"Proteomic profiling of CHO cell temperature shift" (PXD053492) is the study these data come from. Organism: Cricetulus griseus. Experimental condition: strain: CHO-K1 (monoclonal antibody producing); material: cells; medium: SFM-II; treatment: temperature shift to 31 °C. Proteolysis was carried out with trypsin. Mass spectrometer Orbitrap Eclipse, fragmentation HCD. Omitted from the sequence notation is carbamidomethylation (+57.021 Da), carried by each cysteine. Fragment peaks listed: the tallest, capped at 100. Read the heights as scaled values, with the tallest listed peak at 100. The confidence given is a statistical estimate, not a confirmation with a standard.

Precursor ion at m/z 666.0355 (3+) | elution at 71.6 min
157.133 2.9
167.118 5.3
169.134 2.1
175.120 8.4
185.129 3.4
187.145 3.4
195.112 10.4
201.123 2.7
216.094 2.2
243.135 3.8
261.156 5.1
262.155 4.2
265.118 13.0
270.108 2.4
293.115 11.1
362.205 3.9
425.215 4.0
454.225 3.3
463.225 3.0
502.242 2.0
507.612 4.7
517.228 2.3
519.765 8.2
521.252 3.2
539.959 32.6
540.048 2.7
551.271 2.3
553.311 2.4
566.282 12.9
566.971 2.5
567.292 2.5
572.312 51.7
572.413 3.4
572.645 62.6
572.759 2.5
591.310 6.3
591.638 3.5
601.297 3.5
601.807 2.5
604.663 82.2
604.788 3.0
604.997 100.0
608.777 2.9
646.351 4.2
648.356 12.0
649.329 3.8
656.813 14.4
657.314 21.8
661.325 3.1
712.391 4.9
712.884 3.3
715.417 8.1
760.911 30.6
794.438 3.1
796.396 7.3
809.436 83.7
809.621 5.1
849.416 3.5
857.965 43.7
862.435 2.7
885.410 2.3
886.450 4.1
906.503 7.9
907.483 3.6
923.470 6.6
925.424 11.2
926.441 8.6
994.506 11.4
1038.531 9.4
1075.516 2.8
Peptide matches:
#1 LAPPPPPRAPEQVAEIASR [90%]
Modified residues: none; Elemental formula: C89H146N26O26; Mass error: -2.7 ppm
Peak annotations: 175.120 = y1, 262.155 = y2, 646.351 = y6, 712.391 = y13^2+, 760.911 = y14^2+, 809.436 = y15^2+, 857.965 = y16^2+, 572.312 = y16^3+, 906.503 = y17^2+, 604.663 = y17^3+, 185.129 = b2, 167.118 = b2-H2O, 553.311 = b11-H2O^2+, 157.133 = a2, 572.645 = y16^3+ M+1, 604.997 = y17^3+ M+1